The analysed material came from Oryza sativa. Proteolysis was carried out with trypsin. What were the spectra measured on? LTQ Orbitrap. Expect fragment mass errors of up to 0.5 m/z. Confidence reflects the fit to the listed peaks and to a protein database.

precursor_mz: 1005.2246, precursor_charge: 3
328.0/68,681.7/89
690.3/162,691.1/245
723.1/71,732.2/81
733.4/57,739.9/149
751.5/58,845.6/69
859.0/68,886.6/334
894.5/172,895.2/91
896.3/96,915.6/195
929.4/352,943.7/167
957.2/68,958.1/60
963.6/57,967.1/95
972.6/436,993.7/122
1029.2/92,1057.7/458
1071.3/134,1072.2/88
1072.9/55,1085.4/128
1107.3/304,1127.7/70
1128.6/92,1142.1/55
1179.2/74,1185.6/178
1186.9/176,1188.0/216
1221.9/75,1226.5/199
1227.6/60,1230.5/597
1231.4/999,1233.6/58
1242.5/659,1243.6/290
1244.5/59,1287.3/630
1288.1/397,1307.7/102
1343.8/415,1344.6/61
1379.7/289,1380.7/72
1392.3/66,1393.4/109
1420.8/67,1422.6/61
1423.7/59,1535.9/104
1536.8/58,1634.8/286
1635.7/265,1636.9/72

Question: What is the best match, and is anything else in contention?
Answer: DLVLLSC[+57.0215]VGLRPVLVHGGGPEINSWLGR
Estimated probability: 0.99

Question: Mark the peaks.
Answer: 732.2 [y6] | 1071.3 [y9] | 1128.6 [y10] | 1185.6 [y11] | 1242.5 [y12] | 1379.7 [y13] | 690.3 [y13(2+)] | 739.9 [y14(2+)] | 894.5 [y17(2+)] | 972.6 [y18(2+)] | 1029.2 [y19(2+)] | 1057.7 [y20(2+)] | 1107.3 [y21(2+)] | 1186.9 [y22(2+)] | 1230.5 [y23(2+)] | 1287.3 [y24(2+)] | 1343.8 [y25(2+)] | 896.3 [y25(3+)] | 1393.4 [y26(2+)] | 929.4 [y26(3+)] | 967.1 [y27(3+)] | 328.0 [b3] | 1226.5 [b11] | 1422.6 [b13] | 1535.9 [b14] | 1634.8 [b15] | 886.6 [b16(2+)] | 943.7 [b18(2+)] | 1085.4 [b21(2+)] | 1142.1 [b22(2+)] | 1072.2 [y9 M+1] | 1227.6 [b11 M+1] | 1243.6 [y12 M+1] | 1380.7 [y13 M+1] | 1423.7 [b13 M+1] | 1536.8 [b14 M+1] | 1635.7 [b15 M+1]

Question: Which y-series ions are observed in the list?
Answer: y6, y9, y10, y11, y12, y13, y14, y17, y18, y19, y20, y21, y22, y23, y24, y25, y26 and y27.

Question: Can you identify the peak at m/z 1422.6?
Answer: The signal at m/z 1422.6 is annotated b13: the first 13 residues (DLVLLSCVGLRPV), charge 1+.

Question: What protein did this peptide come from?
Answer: acetylglutamate kinase (OJ1112_F09.7, Q6H6G1), residues 108 to 135 (not unique: other genes encoding it, 2).